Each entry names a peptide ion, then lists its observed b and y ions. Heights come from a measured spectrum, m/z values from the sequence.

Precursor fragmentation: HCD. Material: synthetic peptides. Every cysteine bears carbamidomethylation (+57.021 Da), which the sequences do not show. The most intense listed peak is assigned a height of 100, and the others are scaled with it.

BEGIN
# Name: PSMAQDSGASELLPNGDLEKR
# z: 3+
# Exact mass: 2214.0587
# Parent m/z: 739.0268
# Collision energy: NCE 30
m_z:928.485, int:100, ion:y8
m_z:464.746, int:59, ion:y8++
m_z:1061.420, int:20, ion:b11
m_z:1174.505, int:12, ion:b12
m_z:521.288, int:9, ion:y9++
m_z:1041.569, int:8, ion:y9
m_z:831.432, int:8, ion:y7
m_z:845.346, int:7, ion:b9
m_z:303.214, int:7, ion:y2
m_z:515.228, int:6, ion:b5
m_z:185.092, int:6, ion:b2
m_z:717.389, int:6, ion:y6
m_z:545.341, int:6, ion:y4
m_z:630.255, int:6, ion:b6
m_z:950.474, int:5, ion:y18++
m_z:387.170, int:5, ion:b4
m_z:316.133, int:4, ion:b3
m_z:175.119, int:4, ion:y1
m_z:1015.994, int:3, ion:y19++
m_z:1287.589, int:3, ion:b13
m_z:932.378, int:3, ion:b10
m_z:774.309, int:3, ion:b8
m_z:1059.510, int:3, ion:y20++
m_z:850.926, int:3, ion:y16++
m_z:914.955, int:3, ion:y17++
m_z:1154.653, int:3, ion:y10
m_z:416.220, int:2, ion:y7++
m_z:717.287, int:2, ion:b7
m_z:749.897, int:2, ion:y14++
m_z:685.867, int:1, ion:y12++
m_z:432.257, int:1, ion:y3
m_z:721.386, int:1, ion:y13++
m_z:660.367, int:1, ion:y5
m_z:273.174, int:1, ion:y4++
m_z:1370.727, int:1, ion:y12
m_z:1283.695, int:1, ion:y11
m_z:577.830, int:1, ion:y10++
m_z:642.351, int:1, ion:y11++
m_z:1498.786, int:1, ion:y14
END

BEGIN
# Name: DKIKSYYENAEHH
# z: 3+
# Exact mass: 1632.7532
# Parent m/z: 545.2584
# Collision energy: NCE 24
m_z:695.823, int:100, ion:y11++
m_z:607.258, int:71, ion:y5
m_z:156.077, int:67, ion:y1
m_z:739.849, int:54, ion:b12++
m_z:639.281, int:48, ion:y10++
m_z:514.258, int:39, ion:b8++
m_z:493.215, int:36, ion:y4
m_z:244.129, int:33, ion:b2
m_z:736.301, int:33, ion:y6
m_z:422.178, int:25, ion:y3
m_z:304.133, int:22, ion:y5++
m_z:357.213, int:21, ion:b3
m_z:449.737, int:18, ion:b7++
m_z:571.280, int:18, ion:b9++
m_z:368.654, int:15, ion:y6++
m_z:293.136, int:14, ion:y2
m_z:575.233, int:13, ion:y9++
m_z:450.186, int:11, ion:y7++
m_z:1027.510, int:11, ion:b8
m_z:671.320, int:10, ion:b11++
m_z:606.798, int:9, ion:b10++
m_z:898.467, int:9, ion:b7
m_z:899.364, int:8, ion:y7
m_z:735.404, int:7, ion:b6
m_z:485.308, int:6, ion:b4
m_z:1149.460, int:6, ion:y9
m_z:531.717, int:4, ion:y8++
m_z:368.205, int:4, ion:b6++
END

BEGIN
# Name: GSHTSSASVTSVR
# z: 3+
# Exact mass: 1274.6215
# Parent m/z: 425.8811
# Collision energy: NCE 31
m_z:462.267, int:100, ion:y4
m_z:361.219, int:30, ion:y3
m_z:561.336, int:18, ion:y5
m_z:715.301, int:17, ion:b8
m_z:648.367, int:12, ion:y6
m_z:175.119, int:11, ion:y1
m_z:628.269, int:9, ion:b7
m_z:274.187, int:6, ion:y2
m_z:383.167, int:6, ion:b4
m_z:557.231, int:5, ion:b6
m_z:282.120, int:4, ion:b3
m_z:470.199, int:4, ion:b5
m_z:231.637, int:3, ion:y4++
m_z:358.154, int:2, ion:b8++
m_z:314.638, int:1, ion:b7++
END

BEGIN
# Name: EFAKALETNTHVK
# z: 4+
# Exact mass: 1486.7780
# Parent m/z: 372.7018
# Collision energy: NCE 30
m_z:147.113, int:100, ion:y1
m_z:699.378, int:54, ion:y6
m_z:598.331, int:53, ion:y5
m_z:484.288, int:49, ion:y4
m_z:383.240, int:44, ion:y3
m_z:246.181, int:39, ion:y2
m_z:828.421, int:33, ion:y7
m_z:338.186, int:21, ion:y9+++
m_z:350.193, int:18, ion:y6++
m_z:299.669, int:11, ion:y5++
m_z:553.280, int:11, ion:b10++
m_z:506.775, int:7, ion:y9++
m_z:471.256, int:6, ion:y8++
m_z:414.714, int:5, ion:y7++
m_z:404.563, int:4, ion:y11+++
m_z:380.884, int:4, ion:y10+++
m_z:242.648, int:3, ion:y4++
END

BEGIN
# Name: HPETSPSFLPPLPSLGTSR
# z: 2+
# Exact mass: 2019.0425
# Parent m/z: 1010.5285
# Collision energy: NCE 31
m_z:1024.579, int:100, ion:y10
m_z:235.119, int:58, ion:b2
m_z:1468.816, int:33, ion:y14
m_z:1656.896, int:23, ion:y16
m_z:717.389, int:18, ion:y7
m_z:1785.938, int:18, ion:y17
m_z:996.479, int:14, ion:b9
m_z:1137.663, int:12, ion:y11
m_z:1555.848, int:10, ion:y15
m_z:1657.858, int:10, ion:b16
m_z:552.241, int:10, ion:b5
m_z:941.999, int:9, ion:y18++
m_z:175.119, int:8, ion:y1
m_z:927.526, int:7, ion:y9
m_z:364.162, int:5, ion:b3
m_z:465.209, int:5, ion:b4
m_z:512.793, int:4, ion:y10++
m_z:1284.731, int:4, ion:y12
m_z:1371.763, int:4, ion:y13
m_z:1882.991, int:4, ion:y18
m_z:883.394, int:4, ion:b8
m_z:420.220, int:4, ion:y4
m_z:1303.668, int:3, ion:b12
m_z:736.326, int:2, ion:b7
m_z:830.473, int:2, ion:y8
m_z:620.336, int:1, ion:y6
m_z:649.294, int:1, ion:b6
END

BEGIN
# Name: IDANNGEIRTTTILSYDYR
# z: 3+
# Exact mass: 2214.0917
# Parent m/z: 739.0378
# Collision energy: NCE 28
m_z:993.998, int:100, ion:y17++
m_z:1051.511, int:95, ion:y18++
m_z:338.182, int:83, ion:y2
m_z:229.118, int:67, ion:b2
m_z:703.305, int:64, ion:y5
m_z:816.389, int:58, ion:y6
m_z:844.436, int:57, ion:y14++
m_z:901.458, int:52, ion:y15++
m_z:958.479, int:51, ion:y16++
m_z:751.404, int:26, ion:y12++
m_z:1030.520, int:18, ion:y8
m_z:929.473, int:18, ion:y7
m_z:694.862, int:17, ion:y11++
m_z:616.273, int:16, ion:y4
m_z:300.155, int:14, ion:b3
m_z:815.925, int:10, ion:y13++
m_z:643.820, int:8, ion:b12++
m_z:414.198, int:7, ion:b4
m_z:528.241, int:6, ion:b5
m_z:453.209, int:6, ion:y3
m_z:175.119, int:6, ion:y1
m_z:593.297, int:5, ion:b11++
m_z:1286.634, int:5, ion:b12
m_z:408.698, int:5, ion:y6++
m_z:700.362, int:4, ion:b13++
m_z:542.773, int:3, ion:b10++
m_z:1131.568, int:2, ion:y9
m_z:616.812, int:2, ion:y10++
m_z:492.249, int:2, ion:b9++
m_z:714.305, int:1, ion:b7
m_z:465.240, int:1, ion:y7++
END

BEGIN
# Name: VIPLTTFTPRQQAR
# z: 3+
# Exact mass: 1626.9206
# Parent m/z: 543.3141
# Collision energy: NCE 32
m_z:708.391, int:100, ion:y12++
m_z:603.323, int:81, ion:y10++
m_z:659.865, int:36, ion:y11++
m_z:552.799, int:12, ion:y9++
m_z:213.160, int:7, ion:b2
m_z:502.273, int:5, ion:y4
m_z:502.275, int:5, ion:y8++
m_z:175.119, int:4, ion:y1
m_z:428.741, int:1, ion:y7++
m_z:378.217, int:1, ion:y6++
m_z:658.374, int:1, ion:y5
m_z:755.427, int:1, ion:y6
m_z:246.156, int:1, ion:y2
m_z:310.213, int:1, ion:b3
m_z:374.215, int:1, ion:y3
m_z:764.933, int:1, ion:y13++
END

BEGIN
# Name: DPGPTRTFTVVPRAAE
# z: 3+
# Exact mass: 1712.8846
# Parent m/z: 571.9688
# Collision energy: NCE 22
m_z:543.289, int:100, ion:y5
m_z:751.410, int:60, ion:y14++
m_z:722.899, int:41, ion:y13++
m_z:536.775, int:36, ion:b10++
m_z:586.309, int:34, ion:b11++
m_z:642.357, int:24, ion:y6
m_z:487.241, int:24, ion:b9++
m_z:213.087, int:18, ion:b2
m_z:270.108, int:17, ion:b3
m_z:741.425, int:15, ion:y7
m_z:148.060, int:13, ion:y1
m_z:436.717, int:11, ion:b8++
m_z:272.148, int:10, ion:y5++
m_z:842.473, int:9, ion:y8
m_z:321.682, int:7, ion:y6++
m_z:1072.542, int:7, ion:b10
m_z:973.474, int:5, ion:b9
m_z:421.740, int:4, ion:y8++
m_z:783.923, int:4, ion:b15++
m_z:674.373, int:3, ion:y12++
m_z:495.274, int:3, ion:y9++
m_z:872.426, int:3, ion:b8
m_z:363.182, int:3, ion:b7++
m_z:219.098, int:2, ion:y2
m_z:1171.611, int:2, ion:b11
m_z:371.216, int:2, ion:y7++
m_z:725.358, int:2, ion:b7
m_z:623.849, int:1, ion:y11++
END

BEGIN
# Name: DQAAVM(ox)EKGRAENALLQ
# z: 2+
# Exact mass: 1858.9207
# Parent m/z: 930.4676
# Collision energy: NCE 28
m_z:857.433, int:100, ion:b16++
m_z:800.891, int:94, ion:b15++
m_z:386.167, int:80, ion:b4
m_z:315.130, int:79, ion:b3
m_z:244.093, int:59, ion:b2
m_z:744.349, int:53, ion:b14++
m_z:260.160, int:46, ion:y2
m_z:147.076, int:41, ion:y1
m_z:485.235, int:32, ion:b5
m_z:971.527, int:31, ion:y9
m_z:872.954, int:28, ion:y16++
m_z:1099.622, int:18, ion:y10
m_z:808.925, int:17, ion:y15++
m_z:773.406, int:17, ion:y14++
m_z:708.830, int:16, ion:b13++
m_z:1375.700, int:13, ion:y12
m_z:1228.664, int:12, ion:y11
m_z:1302.611, int:9, ion:b12
m_z:737.888, int:9, ion:y13++
m_z:1102.531, int:8, ion:b10
m_z:688.354, int:8, ion:y12++
m_z:373.245, int:7, ion:y3
m_z:651.809, int:7, ion:b12++
m_z:632.271, int:7, ion:b6
m_z:761.313, int:6, ion:b7
m_z:1173.568, int:5, ion:b11
m_z:914.505, int:5, ion:y8
m_z:1474.768, int:5, ion:y13
m_z:1416.654, int:4, ion:b13
m_z:558.325, int:4, ion:y5
m_z:587.288, int:4, ion:b11++
m_z:551.769, int:4, ion:b10++
m_z:444.282, int:3, ion:y4
m_z:1487.691, int:3, ion:b14
END

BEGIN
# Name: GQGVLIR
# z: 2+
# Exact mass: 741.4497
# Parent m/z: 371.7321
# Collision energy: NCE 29
m_z:557.377, int:100, ion:y5
m_z:401.287, int:38, ion:y3
m_z:175.119, int:23, ion:y1
m_z:186.087, int:22, ion:b2
m_z:288.203, int:16, ion:y2
m_z:500.355, int:10, ion:y4
m_z:243.109, int:6, ion:b3
m_z:250.681, int:1, ion:y4++
END

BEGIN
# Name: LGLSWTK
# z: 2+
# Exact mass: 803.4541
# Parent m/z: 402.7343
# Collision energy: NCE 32
m_z:691.377, int:100, ion:y6
m_z:248.160, int:48, ion:y2
m_z:521.272, int:45, ion:y4
m_z:434.240, int:23, ion:y3
m_z:634.356, int:22, ion:y5
m_z:171.113, int:20, ion:b2
m_z:147.113, int:11, ion:y1
m_z:317.682, int:1, ion:y5++
m_z:284.197, int:1, ion:b3
END